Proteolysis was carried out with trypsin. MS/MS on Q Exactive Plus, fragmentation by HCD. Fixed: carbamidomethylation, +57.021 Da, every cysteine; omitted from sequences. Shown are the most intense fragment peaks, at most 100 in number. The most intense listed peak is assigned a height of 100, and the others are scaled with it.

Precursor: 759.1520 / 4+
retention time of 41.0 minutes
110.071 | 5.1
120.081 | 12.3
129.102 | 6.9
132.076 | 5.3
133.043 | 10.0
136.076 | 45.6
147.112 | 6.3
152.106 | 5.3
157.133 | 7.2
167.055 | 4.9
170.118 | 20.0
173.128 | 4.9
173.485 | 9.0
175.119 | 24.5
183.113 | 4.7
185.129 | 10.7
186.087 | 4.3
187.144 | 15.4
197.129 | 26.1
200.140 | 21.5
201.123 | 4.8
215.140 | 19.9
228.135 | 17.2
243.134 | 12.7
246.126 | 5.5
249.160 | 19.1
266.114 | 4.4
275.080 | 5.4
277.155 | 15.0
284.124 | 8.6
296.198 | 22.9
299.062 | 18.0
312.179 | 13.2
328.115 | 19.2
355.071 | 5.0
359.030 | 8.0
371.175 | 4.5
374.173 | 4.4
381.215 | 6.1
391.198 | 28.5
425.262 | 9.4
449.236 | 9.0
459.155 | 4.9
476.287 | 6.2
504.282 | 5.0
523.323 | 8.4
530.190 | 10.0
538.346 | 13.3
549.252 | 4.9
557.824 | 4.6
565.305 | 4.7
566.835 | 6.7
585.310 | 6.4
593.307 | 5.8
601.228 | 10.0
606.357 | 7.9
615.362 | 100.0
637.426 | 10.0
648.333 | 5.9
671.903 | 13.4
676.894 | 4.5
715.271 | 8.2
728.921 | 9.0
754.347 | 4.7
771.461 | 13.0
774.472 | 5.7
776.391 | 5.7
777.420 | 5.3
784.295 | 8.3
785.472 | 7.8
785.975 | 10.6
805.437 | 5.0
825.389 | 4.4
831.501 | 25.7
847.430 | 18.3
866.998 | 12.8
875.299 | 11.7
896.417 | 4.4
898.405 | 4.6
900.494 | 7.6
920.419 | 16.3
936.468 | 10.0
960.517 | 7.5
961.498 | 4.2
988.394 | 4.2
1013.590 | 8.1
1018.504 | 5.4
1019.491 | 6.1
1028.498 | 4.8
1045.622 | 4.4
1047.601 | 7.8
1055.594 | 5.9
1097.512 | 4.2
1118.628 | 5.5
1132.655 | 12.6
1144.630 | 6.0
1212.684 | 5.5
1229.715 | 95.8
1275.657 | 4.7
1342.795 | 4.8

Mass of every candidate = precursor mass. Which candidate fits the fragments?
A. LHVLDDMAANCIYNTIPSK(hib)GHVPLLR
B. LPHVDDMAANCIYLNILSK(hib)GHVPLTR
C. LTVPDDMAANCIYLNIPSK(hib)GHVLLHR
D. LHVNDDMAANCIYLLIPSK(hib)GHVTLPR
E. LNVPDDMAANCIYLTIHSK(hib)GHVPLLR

LTVPDDMAANCIYLNIPSK(hib)GHVLLHR, option C. b and y ions matched in the spectrum: 1 for A, 1 for B, 19 for C, 1 for D and 6 for E.

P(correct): 90%
Ion assignments: y1 +R at 175.119; y2 +H at 312.179; y3 +L at 425.262; y4 +L at 538.346; y5 +V at 637.426; y6 +H at 774.472; y7 +G at 831.501; y8 +K(hib) at 1045.622; y8^2 at 523.323; y9 +S at 1132.655; y9^2 at 566.835; y10 +P at 1229.715; y10^2 at 615.362; y11 +I at 1342.795; y11^2 at 671.903; y12^2 +N at 728.921; y13^2 +L at 785.472; y14^2 +Y at 866.998; b2 +LT at 215.140; y9-H2O^2 at 557.824; y10-NH3 at 1212.684; y10-H2O^2 at 606.357; b2-H2O at 197.129; b3-H2O at 296.198; b7-H2O at 754.347; b8-H2O at 825.389; b9-H2O at 896.417; a2 at 187.144; TV-CO internal at 173.128; TV-H2O internal at 183.113; AN internal at 186.087; LN-CO internal at 200.140; TV internal at 201.123; LN internal at 228.135; IY-CO internal at 249.160; NC internal at 275.080; IY internal at 277.155; PDD internal at 328.115; YLN internal at 391.198; PDDM internal at 459.155; IYLN internal at 504.282; PDDMA internal at 530.190; PSK(hib)GH internal at 593.307; PDDMAA internal at 601.228; Imm-H at 110.071; Imm-C(cam) at 133.043; Imm-Y at 136.076; y13^2 M+1 at 785.975